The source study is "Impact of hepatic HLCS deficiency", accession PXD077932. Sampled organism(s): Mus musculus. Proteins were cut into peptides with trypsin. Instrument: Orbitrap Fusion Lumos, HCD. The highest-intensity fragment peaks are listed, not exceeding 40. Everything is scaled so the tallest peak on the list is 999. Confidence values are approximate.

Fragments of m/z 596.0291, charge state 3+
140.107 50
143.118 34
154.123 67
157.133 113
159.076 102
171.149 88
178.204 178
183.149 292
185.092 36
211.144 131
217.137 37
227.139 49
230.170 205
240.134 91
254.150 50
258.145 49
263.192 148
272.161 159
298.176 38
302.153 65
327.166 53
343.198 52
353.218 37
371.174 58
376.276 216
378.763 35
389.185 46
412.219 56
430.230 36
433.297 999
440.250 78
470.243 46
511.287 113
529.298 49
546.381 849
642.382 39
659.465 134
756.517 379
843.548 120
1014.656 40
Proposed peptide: SALASVIMGLSPILGK[TMT6plex]
Probability: 99%
Other possibilities: nothing close
Modifications: a TMT 6/10/11-plex tag on K16; Bonds covered: 12 of 15; From protein: Serine/threonine-protein phosphatase 2A 65 kDa regulatory subunit A alpha isoform (Ppp2r1a, Q76MZ3); Position in protein: 343-358; Taxon: Mus musculus; Observed mass: 1785.065 Da
Ion assignments: 159.076 = b2 | 183.149 = int. PI-28 | 185.092 = int. SP | 211.144 = int. PI | 230.170 = intact tag | 240.134 = int. ASV-18 | 254.150 = b3-18 | 258.145 = int. ASV | 272.161 = b3 | 298.176 = int. LSP | 302.153 = int. IMG | 343.198 = b4 | 376.276 = y1 | 378.763 = y5^2+ | 389.185 = int. MGLS | 412.219 = b5-18 | 430.230 = b5 | 433.297 = y2 | 511.287 = b6-18 | 529.298 = b6 | 546.381 = y3 | 642.382 = b7 | 659.465 = y4 | 756.517 = y5 | 843.548 = y6